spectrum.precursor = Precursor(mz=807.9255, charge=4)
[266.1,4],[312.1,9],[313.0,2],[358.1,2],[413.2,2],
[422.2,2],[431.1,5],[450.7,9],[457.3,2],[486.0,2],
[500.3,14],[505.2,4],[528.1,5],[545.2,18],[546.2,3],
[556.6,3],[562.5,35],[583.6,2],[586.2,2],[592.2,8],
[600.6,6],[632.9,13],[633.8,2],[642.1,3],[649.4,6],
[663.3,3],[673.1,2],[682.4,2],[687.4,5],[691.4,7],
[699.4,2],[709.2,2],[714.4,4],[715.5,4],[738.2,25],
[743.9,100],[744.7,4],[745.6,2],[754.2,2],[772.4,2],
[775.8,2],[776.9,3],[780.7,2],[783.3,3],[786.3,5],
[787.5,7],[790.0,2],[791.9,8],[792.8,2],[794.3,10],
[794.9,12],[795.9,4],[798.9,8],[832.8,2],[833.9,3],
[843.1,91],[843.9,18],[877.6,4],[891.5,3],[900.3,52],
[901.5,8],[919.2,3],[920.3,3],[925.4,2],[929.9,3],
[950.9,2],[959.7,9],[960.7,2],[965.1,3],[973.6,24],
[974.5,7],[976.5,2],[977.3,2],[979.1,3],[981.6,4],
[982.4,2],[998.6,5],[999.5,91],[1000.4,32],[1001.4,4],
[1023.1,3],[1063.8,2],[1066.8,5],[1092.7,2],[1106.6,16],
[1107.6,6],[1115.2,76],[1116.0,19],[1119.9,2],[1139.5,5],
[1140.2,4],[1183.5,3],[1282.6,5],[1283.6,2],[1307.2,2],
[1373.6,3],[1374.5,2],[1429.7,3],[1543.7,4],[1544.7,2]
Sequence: [+229.1629]-LNEQEGVPSVFNPPPSRPLQVNTADHR via the M+1 peak, probability 90%
Modifications: a TMT 6/10/11-plex tag on the N-terminus
Molecular formula: C138[13C]4H224N41[15N]O44
Monoisotopic mass: 3226.6686 Da
Bonds covered: 12 of 26
Taxon: Homo sapiens
Order not fixed by the main ion series: L1-N2, E5-G6, P14-D25, H26-R27
Peak identities:
m/z 312.1: y2
m/z 450.7: b6^2+
m/z 457.3: b2
m/z 500.3: b7^2+
m/z 562.5: y15^3+
m/z 586.2: b3
m/z 592.2: b9^2+
m/z 714.4: b4
m/z 743.9: y20^3+
m/z 794.9: y14^2+
m/z 843.1: y15^2+
m/z 900.3: y16^2+ or b6
m/z 973.6: y17^2+
m/z 999.5: b7
m/z 1000.4: b7 iso1
m/z 1023.1: y18^2+
m/z 1066.8: y19^2+
m/z 1115.2: y20^2+
m/z 1183.5: b9
m/z 1282.6: b10
m/z 1283.6: b10 iso1
m/z 1429.7: b11
m/z 1543.7: b12
m/z 1544.7: b12 iso1

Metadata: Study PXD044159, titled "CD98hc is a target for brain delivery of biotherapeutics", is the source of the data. The sample is from Homo sapiens. The peptides result from digestion with trypsin. Acquired on Orbitrap Fusion with CID. Fragment m/z values are accurate only to about 0.5.